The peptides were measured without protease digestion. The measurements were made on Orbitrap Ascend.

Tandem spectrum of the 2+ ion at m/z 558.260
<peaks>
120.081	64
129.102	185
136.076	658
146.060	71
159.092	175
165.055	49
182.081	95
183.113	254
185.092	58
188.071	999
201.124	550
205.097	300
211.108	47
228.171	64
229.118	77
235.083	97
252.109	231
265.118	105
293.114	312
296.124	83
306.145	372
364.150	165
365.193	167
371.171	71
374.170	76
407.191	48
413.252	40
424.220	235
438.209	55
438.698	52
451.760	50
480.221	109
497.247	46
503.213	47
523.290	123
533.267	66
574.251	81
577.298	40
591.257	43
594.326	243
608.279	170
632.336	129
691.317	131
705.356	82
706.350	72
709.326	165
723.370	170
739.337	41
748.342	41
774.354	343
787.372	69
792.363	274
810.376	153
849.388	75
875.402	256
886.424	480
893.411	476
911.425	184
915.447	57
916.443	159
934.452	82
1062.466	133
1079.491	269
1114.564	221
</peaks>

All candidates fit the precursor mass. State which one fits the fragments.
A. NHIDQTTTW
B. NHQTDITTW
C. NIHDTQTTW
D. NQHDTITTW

It is A, NHIDQTTTW.

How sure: near certain, 99%
Peak identities: 893.411 [b8-H2O], 306.145 [y2], 205.097 [y1], 792.363 [b7-H2O], 252.109 [b2], 911.425 [b8], 159.092 [imm(W)], 608.279 [b5], 365.193 [b3], 709.326 [b6], 810.376 [b7], 691.317 [b6-H2O], 480.221 [b4], 235.083 [b2-NH3], 407.191 [y3], 591.257 [b5-NH3]
Probably mixed in: EVYEAVKNY, charge 2, m/z 557.78; its peaks: 182.081 [y1], 229.118 [b2], 296.124 [y2], 424.220 [y3], 523.290 [y4], 594.326 [y5], 723.370 [y6]